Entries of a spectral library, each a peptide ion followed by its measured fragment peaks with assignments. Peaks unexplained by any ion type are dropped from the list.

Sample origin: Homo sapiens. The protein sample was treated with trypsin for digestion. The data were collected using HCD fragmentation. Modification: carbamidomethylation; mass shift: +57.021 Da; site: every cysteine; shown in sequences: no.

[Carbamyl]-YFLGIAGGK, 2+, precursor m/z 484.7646
84.081 7 Imm-K-17
86.097 28 Imm-L/I
120.081 100 Imm-F
129.066 1 AG internal
129.102 13 y1-18
130.087 5 y1-17
136.076 69 Imm-Y
147.113 12 y1
179.081 74 a1
186.122 1 y2-18
204.134 9 y2
207.077 63 b1
242.149 2 GIA internal
261.156 27 y3
284.195 2 LGI internal
318.181 4 FLG internal
326.150 2 a2
332.193 38 y4
354.145 27 b2
445.277 8 y5
467.231 2 b3
502.298 90 y6
615.382 64 y7
762.450 24 y8
Reliability: near certain

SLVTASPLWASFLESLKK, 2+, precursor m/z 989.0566
129.103 8 y1-18
147.113 4 y1
173.129 29 a2
183.113 5 b2-18
183.150 5 PL-28 internal
201.124 69 b2
211.145 5 PL internal
260.125 7 TAS internal
275.209 6 y2
298.178 5 SPL internal
300.193 22 b3
359.194 7 VTAS internal
383.230 17 b4-18
401.241 17 b4
454.267 27 b5-18
472.278 13 b5
475.326 11 y4
541.300 14 b6-18
559.310 12 b6
604.369 9 y5
709.907 20 y12^2+
717.452 8 y6
753.425 14 y13^2+
839.467 9 y15^2+
864.522 6 y7
888.998 5 y16^2+
889.502 6 y16^2+ iso1
951.555 18 y8
980.052 6 precursor-18^2+
1022.591 28 y9
1208.672 26 y10
1321.756 8 y11
1418.809 100 y12
1505.842 46 y13
1576.879 18 y14
1677.929 19 y15
Reliability: near certain